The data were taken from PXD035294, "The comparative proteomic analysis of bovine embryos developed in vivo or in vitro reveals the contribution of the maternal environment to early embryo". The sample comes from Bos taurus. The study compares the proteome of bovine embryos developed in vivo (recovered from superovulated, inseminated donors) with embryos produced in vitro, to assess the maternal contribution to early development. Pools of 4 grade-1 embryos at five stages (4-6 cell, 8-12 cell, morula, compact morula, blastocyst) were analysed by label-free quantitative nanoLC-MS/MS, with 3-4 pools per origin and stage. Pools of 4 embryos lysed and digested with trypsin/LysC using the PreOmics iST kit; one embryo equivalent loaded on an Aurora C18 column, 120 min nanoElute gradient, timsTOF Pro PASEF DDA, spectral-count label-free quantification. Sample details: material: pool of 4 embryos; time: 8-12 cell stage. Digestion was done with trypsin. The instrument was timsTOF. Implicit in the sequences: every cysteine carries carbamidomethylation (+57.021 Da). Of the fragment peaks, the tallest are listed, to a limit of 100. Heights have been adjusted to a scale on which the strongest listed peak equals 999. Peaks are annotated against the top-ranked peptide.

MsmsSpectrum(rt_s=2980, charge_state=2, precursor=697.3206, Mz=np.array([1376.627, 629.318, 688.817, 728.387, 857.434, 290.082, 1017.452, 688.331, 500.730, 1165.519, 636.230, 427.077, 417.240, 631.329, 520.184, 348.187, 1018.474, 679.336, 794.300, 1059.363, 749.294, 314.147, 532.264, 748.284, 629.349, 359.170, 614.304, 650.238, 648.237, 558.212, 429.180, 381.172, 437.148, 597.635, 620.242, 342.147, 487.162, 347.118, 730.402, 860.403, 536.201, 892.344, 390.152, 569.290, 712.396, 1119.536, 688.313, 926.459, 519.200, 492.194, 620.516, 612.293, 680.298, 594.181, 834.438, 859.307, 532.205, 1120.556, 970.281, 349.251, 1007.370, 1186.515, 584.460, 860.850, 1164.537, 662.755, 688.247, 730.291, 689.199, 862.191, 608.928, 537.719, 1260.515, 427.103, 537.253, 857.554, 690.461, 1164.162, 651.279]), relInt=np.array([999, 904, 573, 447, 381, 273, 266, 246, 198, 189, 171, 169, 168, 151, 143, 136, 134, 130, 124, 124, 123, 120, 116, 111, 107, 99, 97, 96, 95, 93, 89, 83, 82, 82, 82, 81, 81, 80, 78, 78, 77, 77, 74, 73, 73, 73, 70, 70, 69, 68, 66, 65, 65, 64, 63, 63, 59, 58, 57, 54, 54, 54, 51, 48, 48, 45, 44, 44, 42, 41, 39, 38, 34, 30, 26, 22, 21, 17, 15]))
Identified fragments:
629.32  y5
688.82  parent-NH3++
728.39  y6
857.43  y7
1017.45  y8
500.73  y8-NH3++
417.24  y3
520.18  b4-NH3
532.26  y4
748.28  b6-NH3
359.17  b3-H2O
648.24  b5-H2O
688.31  parent-H2O++
519.20  b4-H2O
612.29  y5-NH3
1164.54  y9
Candidate: QTFCEVPDLER 0.99
Formula: C59H92N16O21S
Monoisotopic mass: 1392.6344 Da
Error: -5.5 ppm
Matched intensity: 38%
Backbone bonds with an ion: 7 of 10
Protein match: DNA ligase (LIG1, A0A3S5ZPU0)
Protein positions: 654-664
Order not shown by the fragments: Q1-T2, L9-R11